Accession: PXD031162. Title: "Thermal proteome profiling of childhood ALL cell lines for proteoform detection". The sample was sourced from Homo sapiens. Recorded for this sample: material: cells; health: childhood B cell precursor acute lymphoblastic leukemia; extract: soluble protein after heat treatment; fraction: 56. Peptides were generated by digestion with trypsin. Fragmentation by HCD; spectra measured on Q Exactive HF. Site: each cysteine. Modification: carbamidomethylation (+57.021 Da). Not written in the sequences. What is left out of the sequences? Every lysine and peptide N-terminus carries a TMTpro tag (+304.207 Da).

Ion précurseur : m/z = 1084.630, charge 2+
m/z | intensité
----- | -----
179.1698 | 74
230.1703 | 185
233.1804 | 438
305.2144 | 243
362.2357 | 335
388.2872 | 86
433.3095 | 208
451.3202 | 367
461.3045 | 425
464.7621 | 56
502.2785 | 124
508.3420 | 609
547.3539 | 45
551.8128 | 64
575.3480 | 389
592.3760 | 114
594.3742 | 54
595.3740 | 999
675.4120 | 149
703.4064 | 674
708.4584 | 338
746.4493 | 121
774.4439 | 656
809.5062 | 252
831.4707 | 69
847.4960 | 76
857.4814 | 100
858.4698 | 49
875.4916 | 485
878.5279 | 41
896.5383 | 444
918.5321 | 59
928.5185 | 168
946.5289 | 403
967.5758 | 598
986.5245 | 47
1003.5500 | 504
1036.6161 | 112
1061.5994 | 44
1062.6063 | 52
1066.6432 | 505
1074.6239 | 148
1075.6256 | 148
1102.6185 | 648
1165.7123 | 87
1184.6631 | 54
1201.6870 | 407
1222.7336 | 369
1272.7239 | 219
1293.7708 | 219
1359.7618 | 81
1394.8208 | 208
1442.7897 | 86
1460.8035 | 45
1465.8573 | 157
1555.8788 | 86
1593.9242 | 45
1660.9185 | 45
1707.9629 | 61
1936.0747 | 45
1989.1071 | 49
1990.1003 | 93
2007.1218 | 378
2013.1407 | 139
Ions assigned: whole tag at 305.2144, b1 at 362.2357, a2 at 433.3095, y1 at 451.3202, b2 at 461.3045, y2 at 508.3420, a3 at 547.3539, b3 at 575.3480, y3 at 595.3740, a4 at 675.4120, b4 at 703.4064, y4 at 708.4584, a5 at 746.4493, b5 at 774.4439, y5 at 809.5062, a6 at 847.4960, b6-H2O at 857.4814, b6-NH3 at 858.4698, b6 at 875.4916, y6-H2O at 878.5279, y6 at 896.5383, a7 at 918.5321, b7-H2O at 928.5185, b7 at 946.5289, y7 at 967.5758, b8-NH3 at 986.5245, b8 at 1003.5500, y8 at 1066.6432, a9 at 1074.6239, parent-H2O++ at 1075.6256, b9 at 1102.6185, y9 at 1165.7123, b10-NH3 at 1184.6631, b10 at 1201.6870, y10 at 1222.7336, b11 at 1272.7239, y11 at 1293.7708, b12 at 1359.7618, y12 at 1394.8208, b13-H2O at 1442.7897, b13 at 1460.8035, y13 at 1465.8573, b14-H2O at 1555.8788, y14 at 1593.9242, b15 at 1660.9185, y15 at 1707.9629
Peptide matches:
- GVNQATAGVVASTISGK, probability 99%
Backbone bonds with an ion: 16 of 16
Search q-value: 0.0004
Source protein: Huntingtin-interacting protein 1 (HIP1, O00291)
Taxon: Homo sapiens
Observed mass: 2167.245 Da